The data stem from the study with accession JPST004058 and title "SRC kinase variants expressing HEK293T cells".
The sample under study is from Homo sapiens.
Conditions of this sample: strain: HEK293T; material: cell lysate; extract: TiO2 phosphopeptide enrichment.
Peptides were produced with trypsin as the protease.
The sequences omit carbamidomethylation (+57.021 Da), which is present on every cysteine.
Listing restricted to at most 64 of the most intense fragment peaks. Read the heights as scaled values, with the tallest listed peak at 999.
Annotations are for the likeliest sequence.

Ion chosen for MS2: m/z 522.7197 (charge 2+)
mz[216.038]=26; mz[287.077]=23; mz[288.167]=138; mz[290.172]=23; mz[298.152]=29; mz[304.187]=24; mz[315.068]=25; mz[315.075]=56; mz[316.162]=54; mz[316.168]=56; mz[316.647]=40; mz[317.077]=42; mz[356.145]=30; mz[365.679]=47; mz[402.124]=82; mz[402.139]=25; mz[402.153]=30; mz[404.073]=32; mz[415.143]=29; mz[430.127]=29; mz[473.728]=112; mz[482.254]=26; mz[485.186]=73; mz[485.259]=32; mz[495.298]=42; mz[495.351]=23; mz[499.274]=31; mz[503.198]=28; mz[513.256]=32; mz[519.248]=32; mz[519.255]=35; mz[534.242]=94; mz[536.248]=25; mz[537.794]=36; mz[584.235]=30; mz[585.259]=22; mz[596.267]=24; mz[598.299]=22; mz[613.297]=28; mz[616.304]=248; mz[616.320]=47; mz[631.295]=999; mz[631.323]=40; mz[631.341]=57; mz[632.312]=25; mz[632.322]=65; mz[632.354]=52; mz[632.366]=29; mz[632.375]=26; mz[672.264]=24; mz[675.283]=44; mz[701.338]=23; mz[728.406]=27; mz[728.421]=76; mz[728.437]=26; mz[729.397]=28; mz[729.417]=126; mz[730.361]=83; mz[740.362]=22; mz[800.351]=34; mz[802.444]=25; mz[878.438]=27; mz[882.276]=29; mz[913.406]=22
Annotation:
a2+	287.077
b2+	315.075
b3-H3PO4+	316.168
internal-PEE	356.145
precursor-H3PO4++	473.728
internal-PEEE	485.186
y4+	534.242
y5+	631.295
y6+	730.361
b7-H3PO4+	800.351
Top candidate: S[Phospho]FVPEEEK (almost certain)
PTMs: phosphorylation on S1; Formula: C43H66N9O19P; Calculated mass: 1043.4213 Da; Explained intensity: 41%; Bonds covered: 3 of 7; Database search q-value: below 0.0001; From protein: PHD finger protein 14 (PHF14, O94880); Residues: 835-842; Taxon: Homo sapiens; Observed mass: 1043.425 Da; Residues the ladder does not order: S1-F2, E5-K8